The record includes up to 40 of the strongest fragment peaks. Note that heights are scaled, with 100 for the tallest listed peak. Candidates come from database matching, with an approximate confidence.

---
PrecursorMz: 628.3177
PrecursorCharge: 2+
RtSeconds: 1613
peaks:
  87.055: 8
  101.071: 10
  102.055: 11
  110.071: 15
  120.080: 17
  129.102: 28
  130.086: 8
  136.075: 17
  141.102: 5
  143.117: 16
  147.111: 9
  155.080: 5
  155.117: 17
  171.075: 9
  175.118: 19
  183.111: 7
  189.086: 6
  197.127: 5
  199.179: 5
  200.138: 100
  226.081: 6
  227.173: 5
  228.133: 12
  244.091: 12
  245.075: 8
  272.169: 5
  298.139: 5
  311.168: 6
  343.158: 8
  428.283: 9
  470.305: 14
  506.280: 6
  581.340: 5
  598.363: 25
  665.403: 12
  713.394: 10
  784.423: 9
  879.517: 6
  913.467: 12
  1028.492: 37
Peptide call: [+57.0215]-GIDEADQPVVR
Match confidence: fair
Measured neutral mass: 1254.621 Da
Fragment ions:
- 87.06: a(1)
- 101.07: imm. Q
- 102.06: imm. E
- 175.12: y(1)
- 197.13: internal-PV
- 200.14: a(2)
- 228.13: b(2)
- 244.09: internal-DQ
- 245.08: internal-DE
- 343.16: b(3)
- 470.31: y(4)
- 581.34: y(5)-NH3
- 598.36: y(5)
- 713.39: y(6)
- 784.42: y(7)
- 913.47: y(8)
- 1028.49: y(9)

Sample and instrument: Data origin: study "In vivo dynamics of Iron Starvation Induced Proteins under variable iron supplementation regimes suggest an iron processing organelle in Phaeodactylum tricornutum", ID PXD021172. This one is from Phaeodactylum tricornutum. Sample conditions: material: cells. The peptides result from digestion with trypsin. Data acquired on Q Exactive Plus.